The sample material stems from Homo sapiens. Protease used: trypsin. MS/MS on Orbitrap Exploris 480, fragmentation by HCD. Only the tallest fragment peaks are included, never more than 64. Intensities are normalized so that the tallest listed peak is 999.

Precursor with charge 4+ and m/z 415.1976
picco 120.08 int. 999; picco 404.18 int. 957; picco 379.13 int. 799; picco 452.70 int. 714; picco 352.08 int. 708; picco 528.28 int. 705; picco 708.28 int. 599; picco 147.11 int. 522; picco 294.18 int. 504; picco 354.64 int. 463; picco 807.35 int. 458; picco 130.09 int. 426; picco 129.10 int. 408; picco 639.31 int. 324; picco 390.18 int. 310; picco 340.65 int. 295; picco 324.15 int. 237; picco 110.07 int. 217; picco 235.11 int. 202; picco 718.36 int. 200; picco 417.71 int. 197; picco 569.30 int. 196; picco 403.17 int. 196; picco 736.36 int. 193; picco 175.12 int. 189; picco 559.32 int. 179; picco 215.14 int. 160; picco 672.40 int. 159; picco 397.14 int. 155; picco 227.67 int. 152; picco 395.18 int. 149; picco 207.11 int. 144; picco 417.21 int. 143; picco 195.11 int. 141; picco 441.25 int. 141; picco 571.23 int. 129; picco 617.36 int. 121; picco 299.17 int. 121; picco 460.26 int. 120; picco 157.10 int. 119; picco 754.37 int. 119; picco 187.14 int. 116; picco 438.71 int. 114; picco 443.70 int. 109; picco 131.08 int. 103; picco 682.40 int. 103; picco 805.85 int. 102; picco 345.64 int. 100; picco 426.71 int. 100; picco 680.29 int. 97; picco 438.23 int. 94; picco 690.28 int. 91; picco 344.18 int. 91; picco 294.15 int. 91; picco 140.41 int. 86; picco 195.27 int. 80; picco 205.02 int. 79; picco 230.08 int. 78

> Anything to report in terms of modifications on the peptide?
The answer is yes: carbamidomethylation on C3.

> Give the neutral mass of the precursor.
Subtract 1.00728 from the m/z and multiply the result by 4: 1656.761 Da.

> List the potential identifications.
TTC(cam)HAHVPPESFFK (near certain)

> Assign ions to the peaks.
ion	m/z
Imm-F	120.08
b7^2	404.18
b8^2	452.70
y4	528.28
b6	708.28
y1	147.11
y2	294.18
b6^2	354.64
b7	807.35
y1-NH3	130.09
y1-H2O	129.10
y5-H2O	639.31
int(PPE)	324.15
Imm-H	110.07
int(SF)	235.11
y6-H2O	736.36
b7-H2O^2	395.18
int(SF-CO)	207.11
y7-H2O^2	417.21
int(PP)	195.11
y3	441.25
b5	571.23
y6	754.37
b8-H2O^2	443.70
b6-H2O^2	345.64
a6	680.29
b6-H2O	690.28